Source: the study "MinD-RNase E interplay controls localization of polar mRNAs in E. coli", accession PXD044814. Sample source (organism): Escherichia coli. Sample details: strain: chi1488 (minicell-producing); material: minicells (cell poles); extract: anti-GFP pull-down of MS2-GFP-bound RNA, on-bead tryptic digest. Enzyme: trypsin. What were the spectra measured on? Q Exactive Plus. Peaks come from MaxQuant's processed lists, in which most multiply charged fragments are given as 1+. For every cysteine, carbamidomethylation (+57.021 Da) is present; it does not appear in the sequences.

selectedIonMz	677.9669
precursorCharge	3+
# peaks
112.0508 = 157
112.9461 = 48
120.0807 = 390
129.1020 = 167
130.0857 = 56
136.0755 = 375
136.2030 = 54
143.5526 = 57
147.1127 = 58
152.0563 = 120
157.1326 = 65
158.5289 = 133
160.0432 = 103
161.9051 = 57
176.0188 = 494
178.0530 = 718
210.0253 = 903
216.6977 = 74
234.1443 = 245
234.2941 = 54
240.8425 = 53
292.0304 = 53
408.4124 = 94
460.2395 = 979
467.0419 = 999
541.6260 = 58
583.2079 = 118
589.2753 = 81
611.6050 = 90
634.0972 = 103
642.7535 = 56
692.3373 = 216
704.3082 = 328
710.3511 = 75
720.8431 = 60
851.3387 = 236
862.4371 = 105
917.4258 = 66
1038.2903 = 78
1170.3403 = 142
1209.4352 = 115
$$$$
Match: QTVYAFLGDGEM(ox)DEPESK (90%)
Elemental formula: C87H130N20O34S
Calculated monoisotopic mass: 2030.8779 Da
Precursor error: +0.5 ppm
Explained intensity: 39%
Protein match: Pyruvate dehydrogenase E1 component (aceE, P0AFG9)
Order not shown by the fragments: Q1-F6, L7-E11, P15-E16
Annotated peaks:
- 120.08: Imm-F
- 129.10: y1-H2O
- 130.09: y1-NH3
- 136.08: Imm-Y
- 147.11: y1
- 234.14: y2
- 460.24: y4
- 589.28: y5
- 692.34: b6-H2O
- 704.31: y6
- 710.35: b6
- 851.34: y7
- 862.44: b8-H2O